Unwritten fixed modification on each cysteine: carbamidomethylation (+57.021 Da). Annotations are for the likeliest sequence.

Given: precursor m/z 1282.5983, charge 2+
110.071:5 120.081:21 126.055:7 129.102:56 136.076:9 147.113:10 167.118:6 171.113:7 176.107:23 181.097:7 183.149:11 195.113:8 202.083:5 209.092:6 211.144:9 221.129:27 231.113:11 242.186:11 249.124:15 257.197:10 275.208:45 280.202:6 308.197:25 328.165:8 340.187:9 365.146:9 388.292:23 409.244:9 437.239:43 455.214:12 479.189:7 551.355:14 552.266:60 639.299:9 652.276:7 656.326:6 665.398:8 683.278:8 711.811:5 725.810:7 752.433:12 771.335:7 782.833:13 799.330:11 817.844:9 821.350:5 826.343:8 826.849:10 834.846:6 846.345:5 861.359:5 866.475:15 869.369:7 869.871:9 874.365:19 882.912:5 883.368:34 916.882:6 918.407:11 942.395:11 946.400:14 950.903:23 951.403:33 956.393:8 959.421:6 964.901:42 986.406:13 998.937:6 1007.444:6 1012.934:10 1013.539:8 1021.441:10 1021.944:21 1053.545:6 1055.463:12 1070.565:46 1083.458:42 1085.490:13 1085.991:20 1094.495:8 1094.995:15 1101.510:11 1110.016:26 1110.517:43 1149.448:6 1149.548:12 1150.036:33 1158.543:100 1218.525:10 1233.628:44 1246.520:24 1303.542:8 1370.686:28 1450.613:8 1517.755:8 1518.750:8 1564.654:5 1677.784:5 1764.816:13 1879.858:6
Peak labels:
y1	147.113
y2	275.208
y3	388.292
y4	551.355
y5	665.398
y6	752.433
y7	866.475
y8	1013.539
y9	1070.565
y10	1233.628
y11	1370.686
y12	1517.755
y13	1677.784
y14	1764.816
y14++	882.912
y15	1879.858
y18++	1110.016
y19++	1158.543
b2	249.124
y1-H2O	129.102
y2-H2O	257.197
y9-NH3	1053.545
y18-NH3++	1101.510
y19-NH3++	1150.036
b2-H2O	231.113
b3-H2O	328.165
a2	221.129
PPL internal	308.197
PLE internal	340.187
SNY internal	365.146
TPPL internal	409.244
PPLE internal	437.239
PLED internal	455.214
NSNY internal	479.189
PPLED internal	552.266
PPLEDS internal	639.299
imm(H)	110.071
imm(F)	120.081
imm(Y)	136.076
y18++ iso1	1110.517
y12 iso1	1518.750
Putative IDs: {"FTPPLEDSCFHYGFNSNYLKK": 0.99}
Precursor mass error: -0.8 ppm | Share of listed intensity explained: 55% | Cleavages seen: 17 of 20 | Protein match: Epoxide hydrolase 1 (EPHX1, P07099) | Residues: 72-92 | Neutral mass: 2563.182 Da

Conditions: The biological source of the sample is Homo sapiens. Conditions of this sample: clinical group: histologically normal; time: fetal; material: testis; extract: SDS-PAGE gel protein fractionation; method: gel fractionation, LTQ Orbitrap Velos; fraction: 12. The proteins had been digested by trypsin. Peptides were fragmented with HCD.